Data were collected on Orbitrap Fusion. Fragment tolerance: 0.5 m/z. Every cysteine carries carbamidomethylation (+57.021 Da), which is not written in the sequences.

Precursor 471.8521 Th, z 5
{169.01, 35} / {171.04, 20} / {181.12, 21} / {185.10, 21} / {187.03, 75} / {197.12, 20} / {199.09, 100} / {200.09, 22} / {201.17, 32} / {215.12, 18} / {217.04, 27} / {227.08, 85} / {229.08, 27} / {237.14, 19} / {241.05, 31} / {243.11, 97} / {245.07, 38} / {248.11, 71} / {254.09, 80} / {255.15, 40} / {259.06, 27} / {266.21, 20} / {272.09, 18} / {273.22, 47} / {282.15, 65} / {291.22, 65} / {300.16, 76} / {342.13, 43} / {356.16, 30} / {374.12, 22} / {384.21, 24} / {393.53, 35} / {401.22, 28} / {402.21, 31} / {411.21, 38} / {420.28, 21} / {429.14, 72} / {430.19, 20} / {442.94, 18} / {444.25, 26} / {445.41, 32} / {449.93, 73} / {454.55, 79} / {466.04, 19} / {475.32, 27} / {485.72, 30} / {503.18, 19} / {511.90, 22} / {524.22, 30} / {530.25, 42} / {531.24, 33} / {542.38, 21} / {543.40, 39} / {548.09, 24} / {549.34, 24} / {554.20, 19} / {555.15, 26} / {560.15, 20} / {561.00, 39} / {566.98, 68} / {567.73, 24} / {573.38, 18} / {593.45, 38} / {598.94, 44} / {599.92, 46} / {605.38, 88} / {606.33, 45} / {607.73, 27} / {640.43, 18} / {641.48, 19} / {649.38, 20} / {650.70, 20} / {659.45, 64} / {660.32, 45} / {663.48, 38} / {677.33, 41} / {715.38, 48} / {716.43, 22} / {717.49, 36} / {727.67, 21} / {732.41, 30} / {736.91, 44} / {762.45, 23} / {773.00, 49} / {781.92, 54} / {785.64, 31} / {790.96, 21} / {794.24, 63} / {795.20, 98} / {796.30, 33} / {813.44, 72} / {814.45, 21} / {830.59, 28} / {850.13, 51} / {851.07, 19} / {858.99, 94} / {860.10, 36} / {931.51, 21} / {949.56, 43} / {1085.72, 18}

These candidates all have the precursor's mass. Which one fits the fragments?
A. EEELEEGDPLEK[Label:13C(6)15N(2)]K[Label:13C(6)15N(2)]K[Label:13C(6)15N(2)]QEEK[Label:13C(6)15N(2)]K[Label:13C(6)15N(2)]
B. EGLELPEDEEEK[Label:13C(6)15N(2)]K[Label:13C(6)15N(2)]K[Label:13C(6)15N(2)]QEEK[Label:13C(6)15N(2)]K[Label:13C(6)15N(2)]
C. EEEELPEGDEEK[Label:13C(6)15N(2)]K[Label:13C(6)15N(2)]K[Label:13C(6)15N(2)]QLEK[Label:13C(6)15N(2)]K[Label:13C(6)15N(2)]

Pick B, EGLELPEDEEEK[Label:13C(6)15N(2)]K[Label:13C(6)15N(2)]K[Label:13C(6)15N(2)]QEEK[Label:13C(6)15N(2)]K[Label:13C(6)15N(2)]. b and y ions that find a matching peak: 15 for A, 22 for B and 8 for C.

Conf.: 99%
Fragment annotation:
| m/z | ion |
|---|---|
| 187.03 | b2 |
| 272.09 | a3 |
| 273.22 | y2-H2O |
| 291.22 | y2 |
| 300.16 | b3 |
| 420.28 | y3 |
| 429.14 | b4 |
| 430.19 | b4 iso1 |
| 475.32 | y7++ |
| 542.38 | b5 |
| 549.34 | y4 |
| 607.73 | y9++ |
| 677.33 | y5 |
| 736.91 | y11++ |
| 813.44 | y6 |
| 814.45 | y6 iso1 |
| 858.99 | y13++ |
| 931.51 | y7-H2O |
| 949.56 | y7 |
| 1085.72 | y8 |